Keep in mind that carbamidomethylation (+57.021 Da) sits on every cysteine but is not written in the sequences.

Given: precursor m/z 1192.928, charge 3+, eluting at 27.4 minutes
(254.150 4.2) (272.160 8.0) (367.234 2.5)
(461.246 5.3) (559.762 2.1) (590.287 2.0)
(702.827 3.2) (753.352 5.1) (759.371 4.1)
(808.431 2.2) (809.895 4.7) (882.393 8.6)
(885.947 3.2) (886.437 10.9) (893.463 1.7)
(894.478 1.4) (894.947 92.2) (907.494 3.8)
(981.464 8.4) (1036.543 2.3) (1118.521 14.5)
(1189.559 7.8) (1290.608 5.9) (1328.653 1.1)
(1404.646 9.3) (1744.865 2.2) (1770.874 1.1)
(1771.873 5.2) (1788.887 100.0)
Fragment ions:
- a3, 272.160
- internal AVPV, 367.234
- b17-H2O 2+, 885.947
- y16-NH3 2+, 886.437
- b17 2+, 894.947
- b17-H2O, 1770.874
- y16-NH3, 1771.873
- b17, 1788.887
Possible peptides:
#1 LADLFLDTTPYGAHTTASDALWMAVPVLTWSGR (0.45)
Precursor neutral mass: 3575.762 Da

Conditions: In terms of species, the sample is from Caulobacter vibrioides. Conditions of this sample: strain: NA1000 derivative; material: cells; extract: anti-FLAG co-immunoprecipitation after formaldehyde crosslinking. The protein sample was treated with trypsin for digestion. Instrument and fragmentation method: Q Exactive Plus, HCD.